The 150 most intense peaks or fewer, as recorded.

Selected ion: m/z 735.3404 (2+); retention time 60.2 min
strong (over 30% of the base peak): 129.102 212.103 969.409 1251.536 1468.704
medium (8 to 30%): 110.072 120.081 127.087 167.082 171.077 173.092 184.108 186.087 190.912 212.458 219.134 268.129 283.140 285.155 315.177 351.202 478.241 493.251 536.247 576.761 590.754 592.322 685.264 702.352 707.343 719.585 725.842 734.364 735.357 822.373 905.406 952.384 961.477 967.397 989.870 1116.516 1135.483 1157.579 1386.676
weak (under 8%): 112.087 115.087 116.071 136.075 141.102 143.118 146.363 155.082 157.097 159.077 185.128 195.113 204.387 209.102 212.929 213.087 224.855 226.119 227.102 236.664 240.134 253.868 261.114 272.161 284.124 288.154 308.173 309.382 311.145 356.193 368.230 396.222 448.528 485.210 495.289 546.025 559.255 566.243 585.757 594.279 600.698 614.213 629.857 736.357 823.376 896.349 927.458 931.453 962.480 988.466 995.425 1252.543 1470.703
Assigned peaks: 219.13 y2, 186.09 b2, 285.16 b3, 356.19 b4, 493.25 b5, 592.32 b6, 707.34 b7, 822.37 b8, 969.41 b9, 485.21 b9++, 590.75 b11++, 1251.54 b12, 272.16 y3-H2O, 268.13 b3-NH3, 905.41 b9-CH4SO, 952.38 b9-NH3, 283.14 internal-PNA, 308.17 internal-VAH, 396.22 internal-PNAL, 110.07 immonium H, 823.38 b8 isotope, 1252.54 b12 isotope
First choice: NAVAHVDDM[Oxidation]PNALS [0.99]
Modifications: oxidation on M9
Chemical formula: C60H96N18O23S
Calculated monoisotopic mass: 1468.6616 Da
Precursor mass error: +3.1 ppm
Matched intensity: 37%
Backbone bonds with an ion: 10 of 13
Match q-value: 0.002
Protein's organism: Homo sapiens
Neutral mass: 1468.666 Da

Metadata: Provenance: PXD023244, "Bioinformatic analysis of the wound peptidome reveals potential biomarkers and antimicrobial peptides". The material is from Homo sapiens. Sample conditions: material: wound fluid; method: Q Exactive HF-X, label free, data-dependent acquisition. Digestion: none; peptides measured without protease treatment.